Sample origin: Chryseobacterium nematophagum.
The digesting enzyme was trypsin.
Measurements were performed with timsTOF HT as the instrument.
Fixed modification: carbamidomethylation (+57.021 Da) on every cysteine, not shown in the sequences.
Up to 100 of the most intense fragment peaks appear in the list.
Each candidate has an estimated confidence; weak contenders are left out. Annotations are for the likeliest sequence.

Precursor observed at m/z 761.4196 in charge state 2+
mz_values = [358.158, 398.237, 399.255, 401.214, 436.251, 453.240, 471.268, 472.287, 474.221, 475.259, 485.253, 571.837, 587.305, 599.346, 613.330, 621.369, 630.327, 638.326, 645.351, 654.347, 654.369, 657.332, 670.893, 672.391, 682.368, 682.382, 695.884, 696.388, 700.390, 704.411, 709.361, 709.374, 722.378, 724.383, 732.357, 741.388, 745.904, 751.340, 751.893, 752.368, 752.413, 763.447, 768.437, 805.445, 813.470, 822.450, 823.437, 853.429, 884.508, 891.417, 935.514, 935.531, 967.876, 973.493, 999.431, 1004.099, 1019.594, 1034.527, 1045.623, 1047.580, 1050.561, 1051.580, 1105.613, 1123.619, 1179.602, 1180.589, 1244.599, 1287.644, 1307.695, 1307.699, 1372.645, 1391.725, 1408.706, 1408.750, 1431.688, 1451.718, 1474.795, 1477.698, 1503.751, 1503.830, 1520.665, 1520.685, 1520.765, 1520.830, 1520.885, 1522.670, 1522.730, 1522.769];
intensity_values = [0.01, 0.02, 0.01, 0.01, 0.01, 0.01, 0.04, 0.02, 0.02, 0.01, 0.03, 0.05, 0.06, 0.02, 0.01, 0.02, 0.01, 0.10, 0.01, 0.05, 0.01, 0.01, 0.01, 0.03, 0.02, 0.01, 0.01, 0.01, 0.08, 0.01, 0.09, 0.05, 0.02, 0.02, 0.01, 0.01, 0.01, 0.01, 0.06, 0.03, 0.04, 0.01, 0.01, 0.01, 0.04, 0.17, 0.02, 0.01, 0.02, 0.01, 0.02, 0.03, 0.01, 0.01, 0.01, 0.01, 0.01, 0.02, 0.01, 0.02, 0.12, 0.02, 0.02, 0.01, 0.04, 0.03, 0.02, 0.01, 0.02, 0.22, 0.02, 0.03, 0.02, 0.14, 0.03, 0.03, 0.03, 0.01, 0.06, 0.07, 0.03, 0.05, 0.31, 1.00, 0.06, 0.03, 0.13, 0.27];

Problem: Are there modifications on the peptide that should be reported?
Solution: Negative.

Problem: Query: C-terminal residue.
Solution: Arginine [R].

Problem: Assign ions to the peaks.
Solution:
  475.259 y4
  638.326 y5
  709.361 y6
  822.450 y7
  935.531 y8
  1050.561 y9
  1179.602 y10
  1307.695 y11
  654.347 y11^2+
  1408.750 y12
  587.305 b5
  700.390 b6
  813.470 b7
  884.508 b8
  1047.580 b9
  645.351 y11-H2O^2+
  1391.725 y12-NH3
  682.382 b6-H2O
  398.237 b7-H2O^2+
  672.391 a6
  752.413 precursor-H2O^2+
  358.158 internal-EDI
  474.221 internal-TKED

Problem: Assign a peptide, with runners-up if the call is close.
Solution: ITKEDILAYVSNR
How sure: 99%

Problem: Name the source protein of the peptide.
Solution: Dihydrolipoamide acetyltransferase component of pyruvate dehydrogenase complex (D1632_11965, A0A3M7L6W7), residues 157 to 169.